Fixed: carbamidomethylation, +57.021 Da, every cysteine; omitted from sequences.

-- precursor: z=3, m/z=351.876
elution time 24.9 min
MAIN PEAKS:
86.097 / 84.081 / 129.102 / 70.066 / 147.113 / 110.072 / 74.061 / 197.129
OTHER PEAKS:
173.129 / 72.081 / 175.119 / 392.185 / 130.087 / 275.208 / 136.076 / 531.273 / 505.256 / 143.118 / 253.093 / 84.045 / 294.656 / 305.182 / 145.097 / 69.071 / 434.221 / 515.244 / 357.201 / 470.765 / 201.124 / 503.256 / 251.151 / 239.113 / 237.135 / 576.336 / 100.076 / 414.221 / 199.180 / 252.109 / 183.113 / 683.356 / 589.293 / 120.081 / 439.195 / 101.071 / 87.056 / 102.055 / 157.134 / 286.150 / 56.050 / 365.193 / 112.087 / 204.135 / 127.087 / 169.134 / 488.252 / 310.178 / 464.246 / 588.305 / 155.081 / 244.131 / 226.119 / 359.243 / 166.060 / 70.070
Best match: IINHSVDKK (tentative); ILNHSVDKK (tentative)
Leucine and isoleucine cannot be told apart here.
Precursor neutral mass: 1052.606 Da
Peak labels (top candidate): imm. V at 72.081 | y(1)^2+ at 74.061 | imm. K-NH3 at 84.081 | imm. L/I at 86.097 | imm. N at 87.056 | imm. H at 110.072 | y(1)-H2O at 129.102 | y(1)-NH3 at 130.087 | y(1) at 147.113 | a(2) at 199.180 | y(2) at 275.208 | y(6)^2+ at 357.201 | internal INH at 365.193 | y(7)^2+ at 414.221 | internal HSVD at 439.195 | y(8)^2+ at 470.765 | y(5) at 576.336

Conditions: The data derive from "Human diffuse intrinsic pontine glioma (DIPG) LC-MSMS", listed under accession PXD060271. Source organism: Homo sapiens. Enzyme used for proteolysis: trypsin. MS2 spectra: HCD, acquired on Q Exactive HF.